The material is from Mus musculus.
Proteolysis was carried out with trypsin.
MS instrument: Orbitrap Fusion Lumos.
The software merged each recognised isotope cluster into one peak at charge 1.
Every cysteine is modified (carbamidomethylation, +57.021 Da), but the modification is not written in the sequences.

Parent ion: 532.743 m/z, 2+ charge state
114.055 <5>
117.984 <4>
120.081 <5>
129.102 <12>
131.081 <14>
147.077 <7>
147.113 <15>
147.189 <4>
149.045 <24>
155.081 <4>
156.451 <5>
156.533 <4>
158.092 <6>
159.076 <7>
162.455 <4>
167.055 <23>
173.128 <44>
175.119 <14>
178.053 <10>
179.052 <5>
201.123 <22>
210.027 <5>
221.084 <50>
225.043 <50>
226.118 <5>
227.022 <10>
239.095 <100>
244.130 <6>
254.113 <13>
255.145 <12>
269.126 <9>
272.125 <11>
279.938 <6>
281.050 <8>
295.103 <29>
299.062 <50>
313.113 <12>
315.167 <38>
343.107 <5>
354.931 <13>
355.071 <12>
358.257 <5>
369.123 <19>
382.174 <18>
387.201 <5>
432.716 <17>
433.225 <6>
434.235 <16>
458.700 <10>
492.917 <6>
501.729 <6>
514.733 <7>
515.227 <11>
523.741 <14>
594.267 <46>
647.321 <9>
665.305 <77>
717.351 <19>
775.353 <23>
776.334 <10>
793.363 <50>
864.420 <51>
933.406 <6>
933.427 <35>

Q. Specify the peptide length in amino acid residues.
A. It has 10 residues.

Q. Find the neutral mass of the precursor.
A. Applying (m/z − 1.00728) × 2 yields 1063.471 Da.

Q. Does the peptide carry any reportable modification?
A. Yes, it has acetylation on the N-terminus.

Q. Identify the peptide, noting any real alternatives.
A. (+42.01)-AGTQACSATR
Probability correct: 0.99
Alternative assignments: none close

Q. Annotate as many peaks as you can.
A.
665.305 y_6+
793.363 y_7+
594.267 y_5+
933.427 y_9-H2O+
775.353 y_7-H2O+
382.174 b_4-H2O+
434.235 y_4+
175.119 y_1+
523.741 parent-H2O++
254.113 b_3-H2O+
272.125 b_3+
776.334 y_7-NH3+
244.130 a_3+
158.092 y_1-NH3+
114.055 b_1+

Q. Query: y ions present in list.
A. y1, y4, y5, y6 and y7.

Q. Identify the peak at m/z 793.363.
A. m/z 793.363: y_7+, the last 7 residues (QACSATR), charge 1+.